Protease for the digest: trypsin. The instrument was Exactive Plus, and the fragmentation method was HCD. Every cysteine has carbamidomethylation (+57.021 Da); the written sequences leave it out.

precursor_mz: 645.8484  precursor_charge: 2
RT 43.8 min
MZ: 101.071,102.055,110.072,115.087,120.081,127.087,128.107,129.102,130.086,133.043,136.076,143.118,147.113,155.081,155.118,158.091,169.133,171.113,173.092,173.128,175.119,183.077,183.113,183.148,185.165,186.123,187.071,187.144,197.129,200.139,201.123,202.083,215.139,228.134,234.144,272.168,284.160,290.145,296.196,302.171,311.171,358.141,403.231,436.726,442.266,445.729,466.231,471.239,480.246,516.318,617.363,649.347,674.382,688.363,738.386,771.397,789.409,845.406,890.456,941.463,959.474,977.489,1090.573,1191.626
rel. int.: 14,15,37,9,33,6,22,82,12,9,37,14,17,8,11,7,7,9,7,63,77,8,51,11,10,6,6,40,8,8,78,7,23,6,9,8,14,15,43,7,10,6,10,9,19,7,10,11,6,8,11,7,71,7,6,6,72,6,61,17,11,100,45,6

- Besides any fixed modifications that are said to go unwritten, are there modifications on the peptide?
  Yep: deamidation on N6.

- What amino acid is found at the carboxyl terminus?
  Arginine, symbol R.

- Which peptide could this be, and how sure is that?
  VTLSTN(+0.98)GTLIDR
Est. probability: 99%

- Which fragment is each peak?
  [(175.12, "y1"), (290.15, "y2"), (403.23, "y3"), (516.32, "y4"), (617.36, "y5"), (674.38, "y6"), (789.41, "y7"), (890.46, "y8"), (445.73, "y8^2+"), (977.49, "y9"), (1090.57, "y10"), (1191.63, "y11"), (201.12, "b2"), (158.09, "y1-NH3"), (771.40, "y7-H2O"), (436.73, "y8-H2O^2+"), (959.47, "y9-H2O"), (480.25, "y9-H2O^2+"), (183.11, "b2-H2O"), (296.20, "b3-H2O"), (173.13, "a2"), (187.14, "int TL-CO"), (197.13, "int TL-H2O"), (215.14, "int TL"), (284.16, "int TLS-H2O"), (302.17, "int TLS")]

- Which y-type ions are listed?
  y1, y2, y3, y4, y5, y6, y7, y8, y9, y10 and y11.

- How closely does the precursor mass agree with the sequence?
  Computed m/z 645.8486, giving -0.3 ppm error.

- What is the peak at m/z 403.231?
  The ion y3 gives the peak at m/z 403.231; it corresponds to the last 3 residues (IDR), charge 1+.

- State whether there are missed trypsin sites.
  No missed sites.